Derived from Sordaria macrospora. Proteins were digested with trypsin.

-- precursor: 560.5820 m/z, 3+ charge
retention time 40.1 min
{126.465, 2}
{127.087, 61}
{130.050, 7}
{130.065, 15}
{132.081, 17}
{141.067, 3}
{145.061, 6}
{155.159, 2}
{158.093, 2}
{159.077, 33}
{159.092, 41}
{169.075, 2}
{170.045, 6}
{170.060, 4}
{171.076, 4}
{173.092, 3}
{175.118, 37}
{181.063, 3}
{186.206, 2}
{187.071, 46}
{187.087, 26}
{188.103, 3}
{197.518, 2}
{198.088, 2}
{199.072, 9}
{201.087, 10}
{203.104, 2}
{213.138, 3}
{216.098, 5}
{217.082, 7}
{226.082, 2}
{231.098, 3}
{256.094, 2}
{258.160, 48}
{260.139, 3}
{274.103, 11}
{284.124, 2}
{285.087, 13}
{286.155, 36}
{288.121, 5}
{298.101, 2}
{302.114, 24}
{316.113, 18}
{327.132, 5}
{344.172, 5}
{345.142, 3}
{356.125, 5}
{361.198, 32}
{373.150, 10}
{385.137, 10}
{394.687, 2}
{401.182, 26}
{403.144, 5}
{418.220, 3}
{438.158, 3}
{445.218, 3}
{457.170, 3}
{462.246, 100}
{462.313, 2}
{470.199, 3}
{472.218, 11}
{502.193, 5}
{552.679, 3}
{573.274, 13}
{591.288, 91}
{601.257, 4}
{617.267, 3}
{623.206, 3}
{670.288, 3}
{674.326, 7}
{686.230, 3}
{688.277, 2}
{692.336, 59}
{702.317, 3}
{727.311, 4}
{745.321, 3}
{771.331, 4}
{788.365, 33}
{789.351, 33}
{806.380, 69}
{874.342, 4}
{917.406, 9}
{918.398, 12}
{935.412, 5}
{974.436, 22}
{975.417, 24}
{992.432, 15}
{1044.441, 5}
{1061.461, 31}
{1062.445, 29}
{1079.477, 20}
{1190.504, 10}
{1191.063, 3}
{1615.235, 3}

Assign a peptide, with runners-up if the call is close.
VWDAESGENTETWR (prob. 99%)

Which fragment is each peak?
* 462.246 = y3
* 591.288 = y4
* 806.380 = y6
* 692.336 = y5
* 258.160 = a2
* 187.071 = internal-DA
* 159.092 = imm(W)
* 175.118 = y1
* 286.155 = b2
* 789.351 = y6-NH3
* 159.077 = internal-DA-CO
* 788.365 = y6-H2O
* 361.198 = y2
* 1061.461 = y9-H2O
* 1062.445 = y9-NH3
* 401.182 = b3
* 975.417 = y8-NH3
* 302.114 = internal-WD
* 974.436 = y8-H2O
* 1079.477 = y9
* 316.113 = internal-DAE
* 992.432 = y8
* 573.274 = y4-H2O
* 918.398 = y7-NH3
* 472.218 = b4
* 274.103 = internal-ESG
* 1190.504 = y10-H2O
* 201.087 = internal-AE
* 373.150 = internal-WDA
* 199.072 = internal-ES-H2O
* 917.406 = y7-H2O
* 217.082 = internal-ES
* 674.326 = y5-H2O
* 145.061 = internal-SG
* 935.412 = y7
* 288.121 = internal-AES
* 403.144 = internal-DAES
* 327.132 = internal-ENT-H2O
* 502.193 = internal-WDAE
* 344.172 = y2-NH3
* 216.098 = internal-NT
* 601.257 = b5
* 727.311 = b7-H2O
* 670.288 = b6-H2O
* 231.098 = internal-TE
* 745.321 = b7
* 173.092 = internal-AE-CO
* 188.103 = internal-NT-CO
* 345.142 = internal-ENT
* 445.218 = y3-NH3
* 394.687 = y6-H2O++
* 256.094 = internal-ESG-H2O
* 198.088 = internal-NT-H2O
* 203.104 = internal-TE-CO
* 158.093 = y1-NH3
* 298.101 = internal-DAE-H2O